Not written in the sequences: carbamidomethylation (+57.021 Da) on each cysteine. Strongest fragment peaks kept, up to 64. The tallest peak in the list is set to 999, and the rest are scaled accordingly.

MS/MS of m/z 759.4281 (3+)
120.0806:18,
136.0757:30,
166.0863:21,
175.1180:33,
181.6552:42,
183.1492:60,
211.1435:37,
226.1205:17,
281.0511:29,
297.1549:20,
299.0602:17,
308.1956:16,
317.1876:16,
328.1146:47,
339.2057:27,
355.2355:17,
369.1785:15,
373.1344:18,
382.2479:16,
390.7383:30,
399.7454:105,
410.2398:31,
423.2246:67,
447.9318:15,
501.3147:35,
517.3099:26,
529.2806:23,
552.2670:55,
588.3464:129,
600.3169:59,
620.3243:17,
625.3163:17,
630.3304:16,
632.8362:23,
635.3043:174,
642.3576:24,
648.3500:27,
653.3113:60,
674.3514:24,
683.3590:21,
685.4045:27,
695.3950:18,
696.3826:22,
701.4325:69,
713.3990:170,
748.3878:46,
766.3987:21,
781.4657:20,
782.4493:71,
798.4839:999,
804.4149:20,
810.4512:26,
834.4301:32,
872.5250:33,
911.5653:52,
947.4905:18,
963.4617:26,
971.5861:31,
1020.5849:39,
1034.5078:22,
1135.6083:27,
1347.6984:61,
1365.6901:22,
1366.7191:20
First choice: APQLW[+3.9949]LPPLDETIPLSAALAR (strong, 90%)
PTMs: oxidation to kynurenine on W5; Chemical formula: C105H170N26O30; Mass error: +2.1 ppm; Species: Mycobacterium tuberculosis; Observed mass: 2275.262 Da; Stretches of unproven order: A1-Q3, P8-L9, E11-T12, A17-A20
Peak annotations: 175.12 [y1]; 183.15 [int(LP-CO)]; 211.14 [int(LP)]; 226.12 [int(PQ)]; 297.15 [b3]; 308.20 [int(LPP)]; 339.21 [int(PQL)]; 382.25 [a4]; 390.74 [y8-H2O++]; 399.75 [y8++]; 410.24 [b4]; 423.22 [int(PPLD)]; 501.31 [y5]; 529.28 [int(PQLW[+3.9949])]; 552.27 [int(PPLDE)]; 588.35 [y6]; 600.32 [b5]; 620.32 [y12-NH3++]; 642.36 [int(PQLW[+3.9949]L)]; 653.31 [int(PPLDET)]; 685.40 [a6]; 695.40 [b6-H2O]; 696.38 [b6-NH3]; 701.43 [y7]; 713.40 [b6]; 781.47 [y8-NH3]; 782.45 [y15++]; 798.48 [y8]; 810.45 [b7]; 911.57 [y9]; 1020.58 [b9]; 1135.61 [b10]; 1347.70 [b12-H2O]; 1365.69 [b12]

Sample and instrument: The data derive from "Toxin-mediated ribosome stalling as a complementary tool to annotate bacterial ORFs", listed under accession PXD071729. Source organism: Mycobacterium tuberculosis H37Rv. Cultures induced with anhydrotetracycline 36 h, labelled with azidohomoalanine 12 h; newly synthesized proteins captured on alkyne click-chemistry resin, on-column trypsin digestion; label-free LC-MS/MS on Orbitrap Eclipse. Peptides were generated by digestion with trypsin. The instrument was Orbitrap Eclipse.